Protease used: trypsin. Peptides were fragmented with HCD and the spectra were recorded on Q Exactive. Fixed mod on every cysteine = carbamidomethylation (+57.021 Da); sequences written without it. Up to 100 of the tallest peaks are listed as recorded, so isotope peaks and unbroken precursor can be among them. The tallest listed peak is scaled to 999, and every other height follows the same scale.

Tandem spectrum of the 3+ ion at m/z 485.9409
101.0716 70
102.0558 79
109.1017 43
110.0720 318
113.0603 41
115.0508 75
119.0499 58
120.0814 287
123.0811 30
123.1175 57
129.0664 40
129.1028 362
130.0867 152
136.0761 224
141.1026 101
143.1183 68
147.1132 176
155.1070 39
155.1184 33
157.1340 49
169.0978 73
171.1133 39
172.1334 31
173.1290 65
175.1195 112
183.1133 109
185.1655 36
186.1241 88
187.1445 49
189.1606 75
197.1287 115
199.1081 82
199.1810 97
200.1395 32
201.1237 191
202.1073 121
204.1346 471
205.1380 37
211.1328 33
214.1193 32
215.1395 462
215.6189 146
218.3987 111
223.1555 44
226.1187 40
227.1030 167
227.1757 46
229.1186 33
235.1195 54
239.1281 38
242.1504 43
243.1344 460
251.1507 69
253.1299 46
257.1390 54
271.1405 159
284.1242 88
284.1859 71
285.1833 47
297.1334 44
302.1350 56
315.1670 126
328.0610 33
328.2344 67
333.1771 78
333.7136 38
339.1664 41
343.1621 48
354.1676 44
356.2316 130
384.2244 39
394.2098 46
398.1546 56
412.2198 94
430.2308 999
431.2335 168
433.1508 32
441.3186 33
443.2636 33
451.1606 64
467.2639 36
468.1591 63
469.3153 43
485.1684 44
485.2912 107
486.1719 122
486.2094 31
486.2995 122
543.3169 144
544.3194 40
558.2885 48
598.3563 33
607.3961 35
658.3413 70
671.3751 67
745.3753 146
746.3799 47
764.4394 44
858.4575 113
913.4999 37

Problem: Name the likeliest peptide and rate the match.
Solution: IEIK(gg)LSDIPEGK, 0.99

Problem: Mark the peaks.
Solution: 430.23 [y4], 204.13 [y2], 215.14 [a2], 243.13 [b2], 129.10 [y1-H2O], 147.11 [y1], 431.23 [y4 iso1], 130.09 [y1-NH3], 745.38 [y7], 215.62 [y4 2+], 543.32 [y5], 315.17 [y3-H2O], 858.46 [y8], 412.22 [y4-H2O], 186.12 [y2-H2O], 284.12 [internal-PEG], 102.06 [E immonium], 333.18 [y3], 658.34 [y6], 558.29 [internal-K(gg)LSD], 746.38 [y7 iso1], 469.32 [internal-IK(gg)L], 544.32 [y5 iso1], 913.50 [b7], 205.14 [y2 iso1], 598.36 [b4], 443.26 [internal-K(gg)LS]

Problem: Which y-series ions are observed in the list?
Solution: y1, y2, y3, y4, y5, y6, y7 and y8.

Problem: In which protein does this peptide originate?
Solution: Putative cytochrome b-c1 complex subunit Rieske-like protein 1 (UQCRFS1P1, P0C7P4), residues 161 to 172; the same sequence is also encoded elsewhere (other genes: 1).